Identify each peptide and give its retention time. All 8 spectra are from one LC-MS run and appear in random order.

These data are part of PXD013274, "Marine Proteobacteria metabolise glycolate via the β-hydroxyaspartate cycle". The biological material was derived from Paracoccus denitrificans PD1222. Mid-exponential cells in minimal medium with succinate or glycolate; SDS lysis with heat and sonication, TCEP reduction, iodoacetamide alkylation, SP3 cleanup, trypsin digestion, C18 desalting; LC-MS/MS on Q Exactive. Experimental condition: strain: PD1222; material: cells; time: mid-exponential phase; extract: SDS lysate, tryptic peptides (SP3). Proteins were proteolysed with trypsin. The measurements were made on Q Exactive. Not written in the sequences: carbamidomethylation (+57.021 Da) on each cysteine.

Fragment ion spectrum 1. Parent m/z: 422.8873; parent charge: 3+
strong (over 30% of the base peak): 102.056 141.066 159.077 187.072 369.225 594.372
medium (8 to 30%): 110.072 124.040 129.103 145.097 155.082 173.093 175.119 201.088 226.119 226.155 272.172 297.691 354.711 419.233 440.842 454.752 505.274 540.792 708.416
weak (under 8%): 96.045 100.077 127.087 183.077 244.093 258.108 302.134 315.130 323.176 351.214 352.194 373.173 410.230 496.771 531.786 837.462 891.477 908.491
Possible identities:
- GEATAENPKPPR (0.99)
Annotation: 102.056 immonium E, 145.097 int. AT-28, 155.082 int. AT-18, 159.077 a2, 173.093 int. AT, 175.119 y1, 183.077 int. EA-18, 187.072 b2, 201.088 int. EA, 226.155 int. PK, 244.093 int. EN, 258.108 b3, 272.172 y2, 297.691 y5^2, 302.134 int. EAT, 315.130 int. AEN, 351.214 y3-18, 352.194 y3-17, 354.711 y6^2, 369.225 y3, 373.173 int. EATA, 410.230 y7-18^2, 419.233 y7^2, 454.752 y8^2, 505.274 y9^2, 531.786 y10-18^2, 540.792 y10^2, 594.372 y5, 708.416 y6, 837.462 y7, 891.477 y8-17, 908.491 y8
RT: 10.4 min

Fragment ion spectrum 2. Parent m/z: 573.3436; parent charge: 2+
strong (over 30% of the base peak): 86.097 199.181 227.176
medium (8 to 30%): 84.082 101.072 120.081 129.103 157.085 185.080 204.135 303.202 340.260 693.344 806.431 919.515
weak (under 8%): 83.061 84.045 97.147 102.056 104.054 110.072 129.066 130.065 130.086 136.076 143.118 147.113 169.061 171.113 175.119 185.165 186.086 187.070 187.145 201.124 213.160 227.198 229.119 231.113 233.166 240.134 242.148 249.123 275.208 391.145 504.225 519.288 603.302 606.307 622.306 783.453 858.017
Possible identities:
- LLLISSSEVGK (0.99)
Annotation: 84.045 immonium E-18, 84.082 immonium K-17, 86.097 immonium L/I, 102.056 immonium E, 129.103 y1-18, 130.086 y1-17, 147.113 y1, 199.181 a2, 201.124 int. IS, 204.135 y2, 227.176 b2, 229.119 int. EV, 303.202 y3, 340.260 b3, 391.145 int. SSSE, 606.307 y6, 693.344 y7, 806.431 y8, 919.515 y9
RT: 64.7 min

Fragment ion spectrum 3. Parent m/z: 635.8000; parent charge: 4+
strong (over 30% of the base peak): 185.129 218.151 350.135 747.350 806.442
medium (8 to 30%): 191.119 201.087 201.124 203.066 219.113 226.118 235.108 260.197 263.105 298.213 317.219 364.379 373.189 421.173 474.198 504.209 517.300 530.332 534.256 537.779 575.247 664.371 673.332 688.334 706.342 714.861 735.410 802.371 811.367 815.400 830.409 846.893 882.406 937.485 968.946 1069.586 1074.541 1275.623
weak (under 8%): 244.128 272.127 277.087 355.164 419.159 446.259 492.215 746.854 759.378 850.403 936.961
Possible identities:
- ALSDFATAAAEM[Oxidation]AAEHMAAFAEVAK (0.99)
Annotation: 185.129 b2, 191.119 int. FA-28, 201.087 int. AE, 201.124 y2-17, 203.066 int. SD, 218.151 y2, 219.113 int. FA, 226.118 int. ATA-18, 235.108 int. DF-28, 244.128 int. ATA, 263.105 int. DF, 272.127 int. AAE, 277.087 int. EM[Oxidation], 317.219 y3, 350.135 int. SDF, 419.159 int. AAEM[Oxidation], 421.173 int. SDFA, 446.259 y4, 517.300 y5, 534.256 b5, 537.779 y10^2, 664.371 y6, 673.332 y13^2, 688.334 b7-18, 706.342 b7, 735.410 y7, 746.854 y14^2, 759.378 b8-18, 802.371 b16^2, 806.442 y8, 811.367 y15^2, 830.409 b9-18, 846.893 y16^2, 882.406 y17^2, 937.485 y9, 1074.541 y10
RT: 135.3 min

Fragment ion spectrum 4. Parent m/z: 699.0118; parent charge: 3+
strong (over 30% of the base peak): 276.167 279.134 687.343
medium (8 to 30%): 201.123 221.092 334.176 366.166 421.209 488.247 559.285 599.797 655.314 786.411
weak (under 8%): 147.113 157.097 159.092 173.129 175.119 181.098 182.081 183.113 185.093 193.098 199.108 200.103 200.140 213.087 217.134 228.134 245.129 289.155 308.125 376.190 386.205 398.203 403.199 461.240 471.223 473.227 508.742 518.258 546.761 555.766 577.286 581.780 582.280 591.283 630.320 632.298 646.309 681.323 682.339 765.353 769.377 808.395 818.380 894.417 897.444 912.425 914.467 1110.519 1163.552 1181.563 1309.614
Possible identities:
- FPDLAHSGSPTAQVGAAPDTR (0.99)
Annotation: 157.097 int. VG, 175.119 y1, 181.098 int. PT-18, 185.093 int. SP, 199.108 int. PT, 200.103 int. AQ, 200.140 int. QV-28, 213.087 int. PD, 217.134 a2, 228.134 int. QV, 245.129 b2, 276.167 y2, 398.203 int. PTAQ, 471.223 y4-17, 488.247 y4, 546.761 b11-18^2, 555.766 b11^2, 559.285 y5, 582.280 b12-18^2, 591.283 b12^2, 630.320 y6, 646.309 b13-18^2, 655.314 b13^2, 687.343 y7, 769.377 y8-17, 786.411 y8, 894.417 b9-18, 897.444 y9-17, 912.425 b9, 914.467 y9, 1110.519 b11, 1163.552 b12-18, 1181.563 b12, 1309.614 b13
RT: 51.7 min

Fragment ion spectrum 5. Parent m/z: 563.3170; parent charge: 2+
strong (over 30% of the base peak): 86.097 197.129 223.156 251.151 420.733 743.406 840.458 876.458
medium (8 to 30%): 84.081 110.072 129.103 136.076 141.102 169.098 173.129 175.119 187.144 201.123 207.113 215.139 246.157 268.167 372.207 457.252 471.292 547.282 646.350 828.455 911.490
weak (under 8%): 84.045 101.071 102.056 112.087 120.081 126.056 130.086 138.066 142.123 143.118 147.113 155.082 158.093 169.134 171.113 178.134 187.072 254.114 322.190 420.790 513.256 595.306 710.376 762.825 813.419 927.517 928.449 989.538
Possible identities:
- LTAPPVTAEAR (0.99)
Annotation: 84.045 immonium E-18, 86.097 immonium L/I, 102.056 immonium E, 112.087 immonium R-17, 141.102 int. AP-28, 158.093 y1-17, 169.098 int. AP, 173.129 int. VT-28, 175.119 y1, 187.144 a2, 197.129 b2-18, 201.123 int. VT, 215.139 b2, 246.157 y2, 268.167 b3-18, 372.207 y7^2, 420.733 y8^2, 547.282 y5, 595.306 int. PPVTAE, 646.350 y6, 743.406 y7, 840.458 y8, 911.490 y9
RT: 35.3 min

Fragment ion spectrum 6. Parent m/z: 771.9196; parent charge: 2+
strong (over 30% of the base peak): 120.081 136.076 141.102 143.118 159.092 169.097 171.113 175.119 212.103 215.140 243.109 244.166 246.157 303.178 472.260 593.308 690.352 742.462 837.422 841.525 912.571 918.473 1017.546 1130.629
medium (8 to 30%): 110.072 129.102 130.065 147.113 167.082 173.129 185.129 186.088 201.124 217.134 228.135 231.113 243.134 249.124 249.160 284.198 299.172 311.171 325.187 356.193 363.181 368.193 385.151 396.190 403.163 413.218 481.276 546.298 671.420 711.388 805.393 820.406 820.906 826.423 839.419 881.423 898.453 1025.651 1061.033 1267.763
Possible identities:
- GLGGQIVIDFAPMPK (0.99)
Annotation: 120.081 immonium F, 129.102 y1-18, 143.118 a2, 147.113 y1, 171.113 b2, 228.135 b3, 243.109 int. GGQ, 244.166 y2, 299.172 int. GQI, 356.193 int. LGGQ, 396.190 b5-17, 413.218 b5, 472.260 y4, 805.393 y7, 918.473 y8, 1017.546 y9, 1130.629 y10
RT: 101.5 min

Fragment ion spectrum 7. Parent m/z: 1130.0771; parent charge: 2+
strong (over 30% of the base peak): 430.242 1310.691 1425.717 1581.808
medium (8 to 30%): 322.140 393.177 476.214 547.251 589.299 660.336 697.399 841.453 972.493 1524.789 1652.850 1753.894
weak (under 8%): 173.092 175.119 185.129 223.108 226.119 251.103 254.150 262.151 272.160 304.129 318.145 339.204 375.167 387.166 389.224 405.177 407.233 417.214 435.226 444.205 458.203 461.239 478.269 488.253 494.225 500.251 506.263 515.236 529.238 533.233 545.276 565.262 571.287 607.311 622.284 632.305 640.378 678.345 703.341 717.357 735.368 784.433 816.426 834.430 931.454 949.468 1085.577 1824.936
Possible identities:
- IASYATAGVDPQIMGSGPIPASR (0.99)
Annotation: 173.092 int. AT, 175.119 y1, 185.129 b2, 223.108 int. SY-28, 226.119 int. PQ, 251.103 int. SY, 254.150 b3-18, 262.151 y2, 272.160 b3, 304.129 int. ASY-18, 322.140 int. ASY, 339.204 int. PQI, 393.177 int. ASYA, 407.233 a4, 417.214 b4-18, 430.242 y4, 435.226 b4, 478.269 a5, 488.253 b5-18, 506.263 b5, 589.299 b6-18, 607.311 b6, 640.378 y6, 660.336 b7-18, 678.345 b7, 697.399 y7, 717.357 b8-18, 735.368 b8, 784.433 y8, 816.426 b9-18, 834.430 b9, 841.453 y9, 931.454 b10-18, 949.468 b10, 972.493 y10, 1085.577 y11, 1310.691 y13, 1425.717 y14, 1524.789 y15, 1581.808 y16, 1652.850 y17, 1753.894 y18, 1824.936 y19
RT: 77.5 min

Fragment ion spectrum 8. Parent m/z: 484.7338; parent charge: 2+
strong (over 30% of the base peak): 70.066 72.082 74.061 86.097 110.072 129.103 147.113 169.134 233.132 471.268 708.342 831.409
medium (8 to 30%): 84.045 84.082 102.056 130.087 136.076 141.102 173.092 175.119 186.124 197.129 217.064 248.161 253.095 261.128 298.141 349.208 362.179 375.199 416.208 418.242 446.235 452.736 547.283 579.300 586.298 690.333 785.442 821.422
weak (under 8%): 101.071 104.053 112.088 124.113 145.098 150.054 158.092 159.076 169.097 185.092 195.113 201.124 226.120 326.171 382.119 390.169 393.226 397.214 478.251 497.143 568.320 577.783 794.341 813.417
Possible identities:
- M[Oxidation]LETETTK (0.99)
Annotation: 74.061 immonium T, 84.045 immonium E-18, 84.082 immonium K-17, 86.097 immonium L/I, 102.056 immonium E, 104.053 immonium M, 129.103 y1-18, 130.087 y1-17, 147.113 y1, 197.129 b2-64, 233.132 a2, 248.161 y2, 261.128 b2, 326.171 b3-64, 349.208 y3, 362.179 a3, 390.169 b3, 452.736 parent-64^2, 478.251 y4, 579.300 y5, 690.333 y6-18, 708.342 y6, 821.422 y7
Probable second peptide in the scan: VEQHNDAITAAER (3+, m/z 485.24): 175.119 y1, 375.199 y3, 446.235 y4, 547.283 y5, 794.341 b7
RT: 15.4 min